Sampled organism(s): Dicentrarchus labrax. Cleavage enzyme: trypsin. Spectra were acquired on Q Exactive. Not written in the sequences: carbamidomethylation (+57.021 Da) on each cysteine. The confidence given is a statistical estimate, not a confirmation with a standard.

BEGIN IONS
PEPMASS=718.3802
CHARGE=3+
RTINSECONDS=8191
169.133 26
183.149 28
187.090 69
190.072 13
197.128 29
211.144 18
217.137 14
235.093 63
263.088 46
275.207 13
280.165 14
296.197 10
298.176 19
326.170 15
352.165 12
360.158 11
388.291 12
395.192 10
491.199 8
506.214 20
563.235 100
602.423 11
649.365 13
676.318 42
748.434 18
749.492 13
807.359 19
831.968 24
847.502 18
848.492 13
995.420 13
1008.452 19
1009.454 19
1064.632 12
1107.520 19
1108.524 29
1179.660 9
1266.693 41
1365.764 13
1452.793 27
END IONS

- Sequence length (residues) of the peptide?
  It contains 19 residues.

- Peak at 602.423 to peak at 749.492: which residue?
  A residue mass of 147.068, that of phenylalanine (F), matches the observed gap of 147.069.

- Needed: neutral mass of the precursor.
  Computed: 2152.119 Da. Method: (m/z − 1.00728) × 3.

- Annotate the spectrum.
  235.09 is a(2)+, 263.09 is b(2)+, 1266.69 is y(11)+, 1452.79 is y(13)+, 831.97 is y(15)++, 298.18 is PLS internal, 326.17 is LDP internal, 280.17 is PLS-H2O internal, 749.49 is y(6)+, 1365.76 is y(12)+, 275.21 is y(2)+, 1064.63 is y(9)+, 388.29 is y(3)+, 360.16 is MLD internal, 602.42 is y(5)+, 1179.66 is y(10)+, 491.20 is b(4)+

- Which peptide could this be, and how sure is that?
  MMLDPLSVSDSEVFTIIKK - almost certain, 99%

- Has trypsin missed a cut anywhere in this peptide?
  No cut occurred after K18, so the count is 1.